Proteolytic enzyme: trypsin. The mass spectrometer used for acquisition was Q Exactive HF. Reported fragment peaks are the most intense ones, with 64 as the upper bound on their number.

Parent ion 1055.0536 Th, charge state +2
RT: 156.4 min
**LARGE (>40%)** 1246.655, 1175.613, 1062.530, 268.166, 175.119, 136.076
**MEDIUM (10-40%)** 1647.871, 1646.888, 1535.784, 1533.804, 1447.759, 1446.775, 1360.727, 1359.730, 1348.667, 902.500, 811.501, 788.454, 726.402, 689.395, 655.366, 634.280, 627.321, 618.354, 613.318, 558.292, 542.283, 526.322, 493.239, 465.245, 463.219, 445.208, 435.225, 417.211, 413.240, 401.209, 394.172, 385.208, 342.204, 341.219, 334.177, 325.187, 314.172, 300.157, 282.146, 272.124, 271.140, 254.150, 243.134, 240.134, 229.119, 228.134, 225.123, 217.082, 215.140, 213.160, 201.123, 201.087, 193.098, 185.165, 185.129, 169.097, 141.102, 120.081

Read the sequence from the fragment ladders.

Precursor m/z 1055.0536 at 2+ works out to 2108.093 Da neutral mass.

For the y series, read from the C-terminus and start from water plus a proton (19.018):
y1 175.119: +156.101 = R
y? 618.354: +443.235 = a stretch of undetermined residues
y? 689.395: +71.041 = A
y? 788.454: +99.059 = V
y? 902.500: +114.046 = N
y? 1062.530: +160.030 = C(+57.02)
y? 1175.613: +113.083 = L/I
y? 1246.655: +71.042 = A
y? 1359.730: +113.075 = L/I
y? 1446.775: +87.045 = S
y? 1533.804: +87.029 = S
y? 1646.888: +113.084 = L/I
Gap between the last y ion and the whole peptide (MH+): 462.21 = a stretch of undetermined residues

From a start of one proton (1.007), the b ions read from the N-terminal end:
b2 243.134: +242.127 = perhaps E + L/I, or K + N (order unknown)
b3 300.157: +57.023 = G
b4 463.219: +163.062 = Y

So far the sequence reads [242.127 Da]GYLSSLALC[+57.0215]NVA[443.235 Da]R, with masses in place of the unread parts. Leu and Ile weigh the same, so both are written L.

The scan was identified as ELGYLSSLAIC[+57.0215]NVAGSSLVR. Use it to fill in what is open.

242.127: EL, 242.127 by calculation
443.235: GSSLV, 443.238 by calculation
Peptide mass: 2108.094 Da (calculated).

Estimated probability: 0.99
Explained peaks:
136.08 → Imm-Y
1246.66 → y(12)
1062.53 → y(10)
175.12 → y(1)
1175.61 → y(11)
689.40 → y(7)
1533.80 → y(15)
445.21 → b(4)-H2O
225.12 → b(2)-H2O
243.13 → b(2)
215.14 → a(2)
618.35 → y(6)
213.16 → internal LV
300.16 → b(3)
1446.78 → y(14)
334.18 → internal LGY
435.23 → a(4)
1360.73 → y(13) 13C
902.50 → y(9)
1359.73 → y(13)
1646.89 → y(16)
558.29 → b(5)-H2O
201.12 → internal LS
185.13 → internal LA
463.22 → b(4)
185.17 → internal LV-CO
788.45 → y(8)
228.13 → internal VAG
282.15 → b(3)-H2O